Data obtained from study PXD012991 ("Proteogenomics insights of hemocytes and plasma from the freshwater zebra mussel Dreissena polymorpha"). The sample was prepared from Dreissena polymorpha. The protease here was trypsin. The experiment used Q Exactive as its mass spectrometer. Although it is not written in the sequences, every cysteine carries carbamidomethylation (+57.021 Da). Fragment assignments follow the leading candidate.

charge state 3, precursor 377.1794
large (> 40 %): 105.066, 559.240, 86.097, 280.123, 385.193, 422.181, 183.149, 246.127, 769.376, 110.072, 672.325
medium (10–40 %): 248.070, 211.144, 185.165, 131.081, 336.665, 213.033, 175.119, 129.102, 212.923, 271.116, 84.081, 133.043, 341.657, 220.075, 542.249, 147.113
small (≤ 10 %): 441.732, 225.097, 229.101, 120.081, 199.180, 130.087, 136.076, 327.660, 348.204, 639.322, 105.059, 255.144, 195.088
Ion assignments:
mz,ion
175.119,y1
422.181,y3
559.240,y4
280.123,y4++
672.325,y5
336.665,y5++
769.376,y6
385.193,y6++
441.732,y7++
248.070,b2
271.116,y4-H2O++
327.660,y5-H2O++
220.075,a2
183.149,int. LP-CO
211.144,int. LP
225.097,int. HS
348.204,int. PLH
86.097,immonium L/I
110.072,immonium H
133.043,immonium C(cam)
Peptide candidates:
- SCLPLHSCR | 0.99
Theoretical neutral mass: 1128.5168 Da
Precursor mass error: -0.4 ppm
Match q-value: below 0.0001
Source protein: Dynamin N-terminal domain-containing protein (DPMN_169964, A0A9D4DVC2)
Organism: Dreissena polymorpha